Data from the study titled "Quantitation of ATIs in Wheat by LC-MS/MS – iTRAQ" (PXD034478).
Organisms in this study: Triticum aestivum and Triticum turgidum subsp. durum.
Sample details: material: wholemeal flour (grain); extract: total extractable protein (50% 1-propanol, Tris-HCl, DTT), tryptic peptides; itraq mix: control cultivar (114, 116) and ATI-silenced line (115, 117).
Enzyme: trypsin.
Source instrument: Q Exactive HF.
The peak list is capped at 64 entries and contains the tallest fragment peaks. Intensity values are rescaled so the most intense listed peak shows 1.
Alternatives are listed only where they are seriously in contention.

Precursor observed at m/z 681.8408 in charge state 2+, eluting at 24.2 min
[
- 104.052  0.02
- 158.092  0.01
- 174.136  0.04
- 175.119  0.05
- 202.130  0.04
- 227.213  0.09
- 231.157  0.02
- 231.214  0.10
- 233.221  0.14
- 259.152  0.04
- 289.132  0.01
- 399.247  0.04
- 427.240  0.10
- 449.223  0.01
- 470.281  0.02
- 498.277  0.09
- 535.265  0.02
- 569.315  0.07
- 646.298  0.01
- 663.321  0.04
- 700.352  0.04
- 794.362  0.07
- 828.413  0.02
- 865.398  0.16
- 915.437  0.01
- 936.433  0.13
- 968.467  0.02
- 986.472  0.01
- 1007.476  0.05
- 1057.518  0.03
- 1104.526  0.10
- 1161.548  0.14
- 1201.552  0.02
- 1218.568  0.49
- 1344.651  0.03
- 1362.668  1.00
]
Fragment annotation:
mz,ion
175.12,y1 +R
535.27,y5
663.32,y6 +Q
794.36,y7 +M
865.40,y8 +A
936.43,y9 +A
1007.48,y10 +A
1104.53,y11 +P
1161.55,y12 +G
202.13,b1 +[iTRAQ4plex]-G
259.15,b2 +G
427.24,b4 +PA
498.28,b5 +A
569.32,b6 +A
700.35,b7 +M
828.41,b8 +Q
915.44,b9 +S
986.47,b10 +A
1057.52,b11 +A
158.09,y1-17
289.13,y2-17
646.30,y6-17
968.47,b10-18
174.14,a1
231.16,a2
399.25,a4
470.28,a5
1362.67,prec
104.05,imm. M
Call: [iTRAQ4plex]-GGPAAAMQSAAMR
Reliability: almost certain, 99%
Elemental formula: C52[13C]3H95N18[15N]O17S2; Theoretical neutral mass: 1361.6666 Da; Cleavages seen: 12 of 12; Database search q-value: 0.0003